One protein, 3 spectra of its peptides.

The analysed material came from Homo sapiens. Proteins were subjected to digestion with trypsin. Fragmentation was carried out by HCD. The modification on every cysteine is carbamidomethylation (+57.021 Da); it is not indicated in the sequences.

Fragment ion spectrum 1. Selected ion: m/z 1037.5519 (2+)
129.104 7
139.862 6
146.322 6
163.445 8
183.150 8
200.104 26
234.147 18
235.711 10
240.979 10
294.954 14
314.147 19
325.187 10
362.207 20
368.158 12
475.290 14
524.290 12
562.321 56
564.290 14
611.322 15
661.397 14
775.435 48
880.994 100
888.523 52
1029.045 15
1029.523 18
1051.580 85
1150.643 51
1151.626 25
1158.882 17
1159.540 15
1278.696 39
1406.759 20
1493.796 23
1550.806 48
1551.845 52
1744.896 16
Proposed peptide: AQNPLGSQQVYLNVSLQSK (99%)
Annotated peaks: 234.147 [y2], 362.207 [y3], 475.290 [y4], 562.321 [y5], 661.397 [y6], 775.435 [y7], 888.523 [y8], 1051.580 [y9], 1150.643 [y10], 1278.696 [y11], 1406.759 [y12], 1493.796 [y13], 1550.806 [y14], 880.994 [y16++], 200.104 [b2], 314.147 [b3], 524.290 [b5], 129.104 [y1-H2O], 1029.045 [parent-NH3++], 325.187 [NPL internal], 611.322 [PLGSQQ internal]

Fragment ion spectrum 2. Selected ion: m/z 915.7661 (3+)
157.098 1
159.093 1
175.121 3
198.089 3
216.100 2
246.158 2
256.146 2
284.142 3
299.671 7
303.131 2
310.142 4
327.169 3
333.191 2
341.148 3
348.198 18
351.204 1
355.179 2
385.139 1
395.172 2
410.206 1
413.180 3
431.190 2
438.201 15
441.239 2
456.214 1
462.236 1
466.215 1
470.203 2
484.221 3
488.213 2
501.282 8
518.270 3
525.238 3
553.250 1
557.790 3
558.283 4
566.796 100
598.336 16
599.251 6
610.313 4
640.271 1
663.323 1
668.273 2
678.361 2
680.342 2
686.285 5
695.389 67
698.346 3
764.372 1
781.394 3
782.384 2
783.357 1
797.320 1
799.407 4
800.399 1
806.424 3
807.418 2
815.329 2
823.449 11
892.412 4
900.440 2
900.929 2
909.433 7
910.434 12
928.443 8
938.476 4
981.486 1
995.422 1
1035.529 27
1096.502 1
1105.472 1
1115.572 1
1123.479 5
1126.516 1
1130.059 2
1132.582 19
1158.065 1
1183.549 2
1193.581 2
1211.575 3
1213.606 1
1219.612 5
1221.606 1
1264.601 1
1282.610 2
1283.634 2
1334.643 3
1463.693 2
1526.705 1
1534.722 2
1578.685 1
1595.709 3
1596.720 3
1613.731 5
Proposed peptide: GSASQGPLTEPWAEDSPPDQPPPASAR (99%)
Annotated peaks: 175.121 [y1], 246.158 [y2], 333.191 [y3], 501.282 [y5], 598.336 [y6], 299.671 [y6++], 695.389 [y7], 348.198 [y7++], 823.449 [y8], 938.476 [y9], 1035.529 [y10], 518.270 [y10++], 1132.582 [y11], 566.796 [y11++], 1219.612 [y12], 610.313 [y12++], 1334.643 [y13], 1463.693 [y14], 1534.722 [y15], 909.433 [y17++], 1158.065 [y22++], 216.100 [b3], 303.131 [b4], 431.190 [b5], 488.213 [b6], 698.346 [b8], 799.407 [b9], 928.443 [b10], 1211.575 [b12], 1282.610 [b13], 1613.731 [b16], 678.361 [y7-NH3], 806.424 [y8-NH3], 557.790 [y11-H2O++], 558.283 [y11-NH3++], 198.089 [b3-H2O], 413.180 [b5-H2O], 470.203 [b6-H2O], 680.342 [b8-H2O], 781.394 [b9-H2O], 910.434 [b10-H2O], 1264.601 [b13-H2O], 1595.709 [b16-H2O], 256.146 [PW-CO internal], 284.142 [PW internal], 310.142 [PPD internal], 327.169 [PASA internal], 341.148 [PDQ internal], 355.179 [PWA internal], 438.201 [PPDQ internal], 441.239 [PLTE internal], 484.221 [EPWA internal], 599.251 [PWAED internal], 686.285 [PWAEDS internal], 159.093 [imm. W], 1596.720 [b16-H2O isotope]

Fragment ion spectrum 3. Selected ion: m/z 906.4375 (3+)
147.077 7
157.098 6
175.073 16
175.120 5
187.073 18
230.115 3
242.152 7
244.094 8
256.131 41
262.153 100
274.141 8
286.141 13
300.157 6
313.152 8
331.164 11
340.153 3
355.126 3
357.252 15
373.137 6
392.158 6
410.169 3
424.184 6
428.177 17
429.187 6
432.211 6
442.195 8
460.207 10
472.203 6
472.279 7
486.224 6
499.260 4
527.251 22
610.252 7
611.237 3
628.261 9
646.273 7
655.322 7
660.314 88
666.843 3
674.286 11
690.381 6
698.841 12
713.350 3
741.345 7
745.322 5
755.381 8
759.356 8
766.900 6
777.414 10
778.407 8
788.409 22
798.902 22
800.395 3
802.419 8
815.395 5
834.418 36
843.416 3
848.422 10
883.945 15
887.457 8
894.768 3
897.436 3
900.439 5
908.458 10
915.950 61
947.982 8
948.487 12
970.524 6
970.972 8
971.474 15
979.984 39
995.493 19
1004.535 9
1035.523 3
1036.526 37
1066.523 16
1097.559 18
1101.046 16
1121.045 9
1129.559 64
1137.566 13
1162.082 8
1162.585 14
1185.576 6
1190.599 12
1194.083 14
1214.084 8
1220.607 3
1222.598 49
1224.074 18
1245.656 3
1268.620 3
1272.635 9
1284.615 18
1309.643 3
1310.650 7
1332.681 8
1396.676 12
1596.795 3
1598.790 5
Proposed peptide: SSVGEGELQYASLSFQM[+15.9949]VKPWDSR (99%)
Annotated peaks: 175.120 [y1], 262.153 [y2], 660.314 [y5], 788.409 [y6], 1162.585 [y9], 1309.643 [y10], 655.322 [y10++], 1396.676 [y11], 698.841 [y11++], 755.381 [y12++], 1596.795 [y13], 798.902 [y13++], 834.418 [y14++], 915.950 [y15++], 979.984 [y16++], 1036.526 [y17++], 1101.046 [y18++], 1129.559 [y19++], 1194.083 [y20++], 1222.598 [y21++], 815.395 [y21+++], 848.422 [y22+++], 175.073 [b2], 274.141 [b3], 331.164 [b4], 460.207 [b5], 646.273 [b7], 759.356 [b8], 1332.681 [y11-CH4SO], 666.843 [y11-CH4SO++], 766.900 [y13-CH4SO++], 802.419 [y14-CH4SO++], 947.982 [y16-CH4SO++], 970.972 [y16-H2O++], 971.474 [y16-NH3++], 1097.559 [y19-CH4SO++], 1121.045 [y19-NH3++], 1162.082 [y20-CH4SO++], 1185.576 [y20-NH3++], 1214.084 [y21-NH3++], 256.131 [b3-H2O], 313.152 [b4-H2O], 442.195 [b5-H2O], 628.261 [b7-H2O], 741.345 [b8-H2O], 147.077 [a2], 432.211 [a5], 900.439 [parent-H2O+++], 157.098 [VG internal], 187.073 [GE internal], 242.152 [LQ internal], 244.094 [GEG internal], 286.141 [VGE internal], 300.157 [GEL internal], 373.137 [GEGE internal], 948.487 [y16-CH4SO++ isotope]

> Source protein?
Sialic acid-binding Ig-like lectin 9 (SIGLEC9, Q9Y336).

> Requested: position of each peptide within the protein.
AQNPLGSQQVYLNVSLQSK (322-340), GSASQGPLTEPWAEDSPPDQPPPASAR (397-423), SSVGEGELQYASLSFQMVKPWDSR (424-447).

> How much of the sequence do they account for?
They account for 70 of the protein's 463 residues (15%).